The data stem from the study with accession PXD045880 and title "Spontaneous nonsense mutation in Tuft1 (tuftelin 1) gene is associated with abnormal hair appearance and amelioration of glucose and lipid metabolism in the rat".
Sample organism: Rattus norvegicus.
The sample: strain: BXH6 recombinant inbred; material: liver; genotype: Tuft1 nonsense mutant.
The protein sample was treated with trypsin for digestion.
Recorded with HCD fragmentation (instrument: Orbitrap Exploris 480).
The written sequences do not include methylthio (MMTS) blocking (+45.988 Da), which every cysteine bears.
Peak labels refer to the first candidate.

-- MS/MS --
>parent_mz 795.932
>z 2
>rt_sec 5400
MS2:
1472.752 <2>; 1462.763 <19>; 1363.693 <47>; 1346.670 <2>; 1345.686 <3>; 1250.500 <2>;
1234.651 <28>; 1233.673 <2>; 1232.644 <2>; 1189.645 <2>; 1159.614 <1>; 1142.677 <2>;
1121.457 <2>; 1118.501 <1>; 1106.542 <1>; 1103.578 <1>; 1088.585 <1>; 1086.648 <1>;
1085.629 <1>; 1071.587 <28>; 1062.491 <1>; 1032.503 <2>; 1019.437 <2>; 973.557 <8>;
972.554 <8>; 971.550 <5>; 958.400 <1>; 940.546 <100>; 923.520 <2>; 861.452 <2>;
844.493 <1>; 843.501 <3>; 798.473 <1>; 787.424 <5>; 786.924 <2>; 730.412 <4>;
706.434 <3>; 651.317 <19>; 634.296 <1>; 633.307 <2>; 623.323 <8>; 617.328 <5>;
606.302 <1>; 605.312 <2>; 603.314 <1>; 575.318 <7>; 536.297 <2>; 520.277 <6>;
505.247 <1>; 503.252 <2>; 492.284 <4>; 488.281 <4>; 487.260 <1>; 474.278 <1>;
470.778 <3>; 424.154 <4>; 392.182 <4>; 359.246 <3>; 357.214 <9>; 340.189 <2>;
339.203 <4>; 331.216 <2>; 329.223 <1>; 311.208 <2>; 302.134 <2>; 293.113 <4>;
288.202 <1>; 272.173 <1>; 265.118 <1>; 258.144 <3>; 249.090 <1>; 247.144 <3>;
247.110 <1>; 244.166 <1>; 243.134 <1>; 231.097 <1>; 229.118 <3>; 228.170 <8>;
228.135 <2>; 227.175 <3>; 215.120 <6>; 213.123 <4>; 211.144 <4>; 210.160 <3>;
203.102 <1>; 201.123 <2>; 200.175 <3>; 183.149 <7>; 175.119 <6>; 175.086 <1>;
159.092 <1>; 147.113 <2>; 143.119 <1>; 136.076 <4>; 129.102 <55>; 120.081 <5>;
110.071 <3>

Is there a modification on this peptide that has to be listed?
Negative.

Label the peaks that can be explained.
{"175.119": "y1+ +R", "288.202": "y2+ +L", "488.281": "y4+ +EA", "617.328": "y5+ +E", "730.412": "y6+ +L", "843.501": "y7+ +L", "940.546": "y8+ +P", "470.778": "y8++", "1071.587": "y9+ +M", "536.297": "y9++", "1234.651": "y10+ +Y", "1363.693": "y11+ +E", "1462.763": "y12+ +V", "228.170": "b2+ +KV", "357.214": "b3+ +E", "520.277": "b4+ +Y", "651.317": "b5+ +M", "861.452": "b7+ +PL", "1103.578": "b9+ +LE", "923.520": "y8-NH3+", "1345.686": "y11-H2O+", "1346.670": "y11-NH3+", "210.160": "b2-H2O+", "211.144": "b2-NH3+", "339.203": "b3-H2O+", "340.189": "b3-NH3+", "503.252": "b4-NH3+", "633.307": "b5-H2O+", "634.296": "b5-NH3+", "200.175": "a2+", "329.223": "a3+", "492.284": "a4+", "623.323": "a5+", "786.924": "prec-H2O++", "787.424": "prec-NH3++", "201.123": "int. VE-CO", "227.175": "int. LL", "229.118": "int. VE", "243.134": "int. LE", "265.118": "int. EY-CO", "293.113": "int. EY", "392.182": "int. VEY", "424.154": "int. EYM", "505.247": "int. YMPL", "136.076": "immonium Y"}

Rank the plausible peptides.
KVEYMPLLEEALR (high, 99%)

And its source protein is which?
Acyl-CoA synthetase short-chain family member 3, mitochondrial (Acss3, A0A0G2K047), residues 227 to 239.